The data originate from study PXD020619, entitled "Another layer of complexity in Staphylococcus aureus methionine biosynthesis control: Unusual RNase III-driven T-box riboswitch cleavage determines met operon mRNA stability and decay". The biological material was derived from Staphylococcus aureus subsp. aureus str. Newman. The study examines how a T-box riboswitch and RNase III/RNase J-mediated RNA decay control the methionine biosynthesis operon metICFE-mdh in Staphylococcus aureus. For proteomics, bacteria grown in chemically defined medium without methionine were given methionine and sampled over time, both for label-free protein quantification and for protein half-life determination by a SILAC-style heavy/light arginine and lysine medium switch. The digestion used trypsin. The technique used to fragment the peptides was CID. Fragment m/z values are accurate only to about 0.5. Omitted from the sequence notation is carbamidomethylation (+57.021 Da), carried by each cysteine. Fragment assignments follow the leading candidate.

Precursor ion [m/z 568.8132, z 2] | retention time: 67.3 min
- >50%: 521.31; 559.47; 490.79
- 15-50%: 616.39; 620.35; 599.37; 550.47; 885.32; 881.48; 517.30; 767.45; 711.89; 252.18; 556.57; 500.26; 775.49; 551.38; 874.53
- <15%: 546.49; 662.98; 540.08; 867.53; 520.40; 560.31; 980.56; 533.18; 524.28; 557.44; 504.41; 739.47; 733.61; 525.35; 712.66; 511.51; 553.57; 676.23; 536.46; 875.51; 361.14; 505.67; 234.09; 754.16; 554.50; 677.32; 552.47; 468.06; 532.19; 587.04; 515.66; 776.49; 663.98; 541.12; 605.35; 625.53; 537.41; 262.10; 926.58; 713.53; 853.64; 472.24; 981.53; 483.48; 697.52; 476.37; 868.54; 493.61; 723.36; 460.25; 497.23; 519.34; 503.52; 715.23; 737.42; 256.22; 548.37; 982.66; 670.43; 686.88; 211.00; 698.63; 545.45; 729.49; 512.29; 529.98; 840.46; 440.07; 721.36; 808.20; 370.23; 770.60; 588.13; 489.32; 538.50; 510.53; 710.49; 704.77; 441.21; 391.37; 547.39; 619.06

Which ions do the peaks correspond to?
252.18 (y(2)), 521.31 (y(5)), 620.35 (y(6)), 767.45 (y(7)), 881.48 (y(8)), 980.56 (y(9)), 490.79 (y(9)++), 256.22 (b(3)), 370.23 (b(4)), 517.30 (b(5)), 616.39 (b(6)), 885.32 (b(9)), 234.09 (y(2)-H2O), 500.26 (b(5)-NH3), 599.37 (b(6)-NH3), 867.53 (b(9)-H2O), 489.32 (a(5)), 559.47 (parent-H2O++), 981.53 (y(9) iso1)

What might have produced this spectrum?
GVVNFVPGDPK[Label:13C(6)15N(2)]
Reliability: very high, 99%

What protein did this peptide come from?
1-pyrroline-5-carboxylate dehydrogenase (rocA, A6QK44), residues 229 to 239.

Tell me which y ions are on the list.
y2, y5, y6, y7, y8 and y9.

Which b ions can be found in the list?
b3, b4, b5, b6 and b9.